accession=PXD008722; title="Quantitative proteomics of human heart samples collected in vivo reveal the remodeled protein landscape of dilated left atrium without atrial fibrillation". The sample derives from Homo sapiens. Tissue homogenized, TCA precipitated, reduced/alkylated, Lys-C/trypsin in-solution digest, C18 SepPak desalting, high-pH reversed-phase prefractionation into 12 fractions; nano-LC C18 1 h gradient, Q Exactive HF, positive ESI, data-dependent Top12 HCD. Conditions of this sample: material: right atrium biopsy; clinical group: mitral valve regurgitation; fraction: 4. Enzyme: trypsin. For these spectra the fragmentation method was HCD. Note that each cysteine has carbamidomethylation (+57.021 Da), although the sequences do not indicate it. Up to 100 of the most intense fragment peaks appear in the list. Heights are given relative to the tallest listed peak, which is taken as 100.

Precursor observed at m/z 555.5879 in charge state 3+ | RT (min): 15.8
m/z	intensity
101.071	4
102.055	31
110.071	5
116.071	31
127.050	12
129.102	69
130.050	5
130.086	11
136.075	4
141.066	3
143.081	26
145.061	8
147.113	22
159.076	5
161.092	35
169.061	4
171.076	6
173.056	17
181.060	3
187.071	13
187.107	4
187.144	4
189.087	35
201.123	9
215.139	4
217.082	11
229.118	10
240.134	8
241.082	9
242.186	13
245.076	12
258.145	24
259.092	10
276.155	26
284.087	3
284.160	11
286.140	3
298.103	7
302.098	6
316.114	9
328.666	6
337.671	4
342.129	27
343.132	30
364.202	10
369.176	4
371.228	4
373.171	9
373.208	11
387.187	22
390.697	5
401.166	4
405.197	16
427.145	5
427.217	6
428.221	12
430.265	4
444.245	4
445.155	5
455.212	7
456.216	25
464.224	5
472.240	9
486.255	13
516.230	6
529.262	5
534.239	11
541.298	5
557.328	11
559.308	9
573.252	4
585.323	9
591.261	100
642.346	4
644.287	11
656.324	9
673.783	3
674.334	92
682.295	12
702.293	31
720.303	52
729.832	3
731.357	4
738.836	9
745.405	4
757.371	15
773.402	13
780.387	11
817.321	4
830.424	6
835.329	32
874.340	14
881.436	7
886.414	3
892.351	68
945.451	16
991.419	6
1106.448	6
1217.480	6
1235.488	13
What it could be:
#1 STLKEDVGDEGEEEK - firm
Mods: none
Mass error: -0.4 ppm
Share of listed intensity explained: 75%
Backbone bonds with an ion: 13 of 14
Protein: Cytoplasmic dynein 1 heavy chain 1 (DYNC1H1, Q14204)
Protein positions: 82-96
Species: Homo sapiens
Order taken from the database: S1-T2
Ion assignments: 102.055 immonium E, 129.102 y1-18, 130.086 y1-17, 145.061 GD-28 internal, 147.113 y1, 159.076 EG-28 internal, 161.092 a2, 169.061 EG-18 internal, 171.076 b2-18, 173.056 GD internal, 187.071 EG internal, 187.144 TL-28 internal, 189.087 b2, 215.139 TL internal, 217.082 ED-28 internal, 241.082 EE-18 internal, 242.186 LK internal, 245.076 ED internal, 258.145 y2-18, 259.092 EE internal, 276.155 y2, 284.087 GDE-18 internal, 284.160 b3-18, 298.103 EGE-18 internal, 302.098 GDE internal, 316.114 EGE internal, 328.666 b6-18^2+, 337.671 b6^2+, 371.228 LKE internal, 373.171 KED internal, 387.187 y3-18, 401.166 EDVG internal, 405.197 y3, 430.265 b4, 445.155 EGEE internal, 464.224 b9-18^2+, 472.240 KEDV internal, 486.255 LKED internal, 516.230 y4-18, 534.239 y4, 541.298 b5-18, 559.308 b5, 573.252 y5-18, 591.261 y5, 656.324 b6-18, 673.783 y12-17^2+, 674.334 b6, 682.295 y12^2+, 702.293 y6-18, 720.303 y6, 729.832 y13-18^2+, 738.836 y13^2+, 745.405 a7, 773.402 b7, 817.321 y7-18, 830.424 b8, 835.329 y7, 874.340 y8-18, 892.351 y8, 945.451 b9, 991.419 y9, 1106.448 y10, 1217.480 y11-18, 1235.488 y11